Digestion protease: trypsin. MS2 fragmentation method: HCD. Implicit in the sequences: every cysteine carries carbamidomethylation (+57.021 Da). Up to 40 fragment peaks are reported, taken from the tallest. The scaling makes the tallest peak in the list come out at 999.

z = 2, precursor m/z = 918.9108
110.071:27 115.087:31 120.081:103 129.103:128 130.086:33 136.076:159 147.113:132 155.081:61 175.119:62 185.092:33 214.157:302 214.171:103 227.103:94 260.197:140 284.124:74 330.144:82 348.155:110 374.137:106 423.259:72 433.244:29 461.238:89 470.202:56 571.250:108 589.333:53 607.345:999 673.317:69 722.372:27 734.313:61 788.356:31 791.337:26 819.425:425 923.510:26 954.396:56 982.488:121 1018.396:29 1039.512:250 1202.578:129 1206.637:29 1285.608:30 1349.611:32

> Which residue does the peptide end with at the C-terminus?
K, that is, lysine.

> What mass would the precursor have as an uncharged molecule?
1835.807 Da, obtained as 2 × (m/z − 1.00728).

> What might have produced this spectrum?
1) FGGPEM[+15.9949]YGYPDPSYLK (firm)

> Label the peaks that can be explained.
{"y1+ +K": 147.11, "y2+ +L": 260.20, "y3+ +Y": 423.26, "y5+ +PS": 607.35, "y6+ +D": 722.37, "y7+ +P": 819.43, "y8+ +Y": 982.49, "y9+ +G": 1039.51, "y10+ +Y": 1202.58, "y11+ +M[+15.9949]": 1349.61, "y13++ +PE": 788.36, "b9+": 1018.40, "y1-H2O+": 129.10, "y1-NH3+": 130.09, "y5-H2O+": 589.33, "y11-CH4SO+": 1285.61, "b5-H2O+": 470.20, "b6-CH4SO+": 571.25, "b7-CH4SO+": 734.31, "b8-CH4SO+": 791.34, "b9-CH4SO+": 954.40, "GP internal": 155.08, "PS internal": 185.09, "PE internal": 227.10, "GPE internal": 284.12, "PSY-H2O internal": 330.14, "PSY internal": 348.16, "PEM[+15.9949] internal": 374.14, "PSYL internal": 461.24, "PDPSYL internal": 673.32, "immonium F": 120.08, "immonium Y": 136.08}

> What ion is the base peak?
Peak at m/z 607.345, assigned y5+: the last 5 residues (PSYLK), charge 1+.